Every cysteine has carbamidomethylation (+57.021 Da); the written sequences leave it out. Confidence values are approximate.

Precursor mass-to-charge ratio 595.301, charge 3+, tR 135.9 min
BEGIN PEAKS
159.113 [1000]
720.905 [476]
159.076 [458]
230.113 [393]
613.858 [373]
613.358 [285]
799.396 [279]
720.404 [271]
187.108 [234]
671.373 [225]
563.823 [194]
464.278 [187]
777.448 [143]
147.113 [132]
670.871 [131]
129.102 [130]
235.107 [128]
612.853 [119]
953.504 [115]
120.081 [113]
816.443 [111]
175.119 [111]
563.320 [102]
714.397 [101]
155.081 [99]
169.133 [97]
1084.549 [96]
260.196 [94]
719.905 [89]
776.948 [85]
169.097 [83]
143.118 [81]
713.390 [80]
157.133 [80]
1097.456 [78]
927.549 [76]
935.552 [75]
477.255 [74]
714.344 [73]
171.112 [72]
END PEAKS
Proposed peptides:
1. SVGLEDVMHEDAVAALK: 0.90
Molecular formula: C76H126N20O27S
Calculated monoisotopic mass: 1782.8822 Da
Intensity explained: 34%
Backbone bonds with an ion: 7 of 16
From protein: Disks large homolog 4 (DLG4, P78352)
Position in protein: 217-233
Observed mass: 1782.881 Da
Order not shown by the fragments: S1-V2, G3-L4, E5-V7, E10-A15
Labelled peaks: 159.113 is a2, 799.396 is y15++, 187.108 is b2, 147.113 is y1, 129.102 is y1-H2O, 953.504 is y9, 816.443 is y8, 1084.549 is y10, 260.196 is y2, 169.097 is b2-H2O, 477.255 is y9++, 714.344 is y13++

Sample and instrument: Organism(s): Homo sapiens. Recorded for this sample: material: brain; extract: sarkosyl-insoluble fraction; clinical group: Parkinson's disease; method: label-free LC-MS/MS, Q Exactive Plus. Digestion of the proteins employed trypsin. Ion dissociation was performed by HCD.